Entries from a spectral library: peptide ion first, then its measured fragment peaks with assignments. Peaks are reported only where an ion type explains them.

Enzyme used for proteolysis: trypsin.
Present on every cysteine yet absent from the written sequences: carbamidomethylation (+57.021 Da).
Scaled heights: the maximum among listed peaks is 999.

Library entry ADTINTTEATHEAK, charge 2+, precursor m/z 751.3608
129.1022	65	y1-H2O
130.0864	46	y1-NH3
147.1128	111	y1
159.0762	58	a2
187.0714	214	b2
187.1440	308	int(TI-CO)
197.1284	47	int(TI-H2O)
215.1390	101	int(TI)
216.0977	91	int(NT)
217.0816	69	int(DT)
218.1497	220	y2
228.1343	62	int(IN)
260.1239	50	a3
267.1079	65	int(HE)
270.1082	539	b3-H2O
288.1188	999	b3
329.1820	192	y3-H2O
347.1916	109	y3
373.2079	111	a4
383.1922	232	b4-H2O
401.2041	92	b4
439.1942	46	int(EATH)
484.2520	242	y4
542.2589	76	y10-H2O(2+)
542.7486	79	y10-NH3(2+)
551.2637	150	y10(2+)
585.2996	167	y5
607.8036	92	y11(2+)
649.8176	58	y12-NH3(2+)
656.3345	227	y6
658.3301	72	y12(2+)
742.3510	68	precursor-H2O(2+)
767.3662	49	y7-H2O
785.3819	269	y7
886.4267	441	y8
987.4737	465	y9
1083.5105	158	y10-H2O
1084.4928	312	y10-NH3
1101.5168	943	y10
1214.5914	74	y11
Assignment confidence: very strong

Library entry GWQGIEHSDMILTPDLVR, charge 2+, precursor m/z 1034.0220
175.1185	278	y1
387.2711	255	y3
429.1890	234	b4
599.3478	648	y5
700.3964	352	y6
1172.6375	260	y10
1173.6359	267	y10+i
1254.5643	288	b11
1259.6547	973	y11
1396.7321	999	y12
1525.7705	315	y13
1526.7830	362	y13+i
Assignment confidence: very strong